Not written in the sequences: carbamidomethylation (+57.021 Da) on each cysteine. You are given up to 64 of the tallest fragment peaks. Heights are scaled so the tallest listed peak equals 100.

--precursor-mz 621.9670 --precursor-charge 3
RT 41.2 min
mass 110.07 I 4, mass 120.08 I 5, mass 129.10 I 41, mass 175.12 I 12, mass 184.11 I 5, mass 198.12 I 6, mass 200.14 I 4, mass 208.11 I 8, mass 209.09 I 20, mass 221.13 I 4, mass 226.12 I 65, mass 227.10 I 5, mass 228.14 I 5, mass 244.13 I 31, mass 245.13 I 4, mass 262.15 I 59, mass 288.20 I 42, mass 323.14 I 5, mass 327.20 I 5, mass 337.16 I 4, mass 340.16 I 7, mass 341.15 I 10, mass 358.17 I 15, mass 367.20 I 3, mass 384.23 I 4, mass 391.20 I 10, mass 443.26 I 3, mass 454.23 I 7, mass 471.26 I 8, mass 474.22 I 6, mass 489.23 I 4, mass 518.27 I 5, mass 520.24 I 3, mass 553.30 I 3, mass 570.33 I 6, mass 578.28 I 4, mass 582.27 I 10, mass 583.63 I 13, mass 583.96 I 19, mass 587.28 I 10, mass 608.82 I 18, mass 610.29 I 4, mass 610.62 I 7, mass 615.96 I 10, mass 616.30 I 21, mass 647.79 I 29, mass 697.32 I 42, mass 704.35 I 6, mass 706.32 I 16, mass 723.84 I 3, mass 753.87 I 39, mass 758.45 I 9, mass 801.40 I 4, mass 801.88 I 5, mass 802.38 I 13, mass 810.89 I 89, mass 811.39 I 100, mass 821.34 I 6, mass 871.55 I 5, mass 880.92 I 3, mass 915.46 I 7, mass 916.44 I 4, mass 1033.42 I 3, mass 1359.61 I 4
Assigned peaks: y(1) +R = 175.12; y(2) +S = 262.15; y(3) +E = 391.20; y(4) +E = 520.24; y(5) +W = 706.32; y(7)++ +RD = 489.23; y(8)++ +W = 582.27; y(9)++ +M = 647.79; y(10)++ +V = 697.32; y(11)++ +L = 753.87; y(12)++ +N = 810.89; y(13)+++ +K = 583.63; b(2) +DK = 244.13; b(3) +N = 358.17; b(4) +L = 471.26; b(5) +V = 570.33; b(12)++ = 801.88; y(12)-NH3++ = 802.38; b(2)-H2O = 226.12; b(2)-NH3 = 227.10; b(3)-H2O = 340.16; b(3)-NH3 = 341.15; b(4)-NH3 = 454.23; b(5)-NH3 = 553.30; a(4) = 443.26; p-H2O+++ = 615.96; p-NH3+++ = 616.30; NL-CO internal = 200.14; NL internal = 228.14; NLV internal = 327.20; y(13)+++ iso1 = 583.96; y(12)++ iso1 = 811.39
Proposed sequence: DKNLVMWRDWEESR
Confidence: firm
Mods: none; Formula: C81H122N24O25S; Precursor error: +3.1 ppm; Matched intensity: 72%; Bonds covered: 12 of 13; Protein: ER membrane protein complex subunit 9 (EMC9, Q9Y3B6); Residues: 144-157; Order not fixed by the main ion series: R8-D9

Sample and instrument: Origin (species): Homo sapiens. Protein cleavage by trypsin. Frag. method: HCD.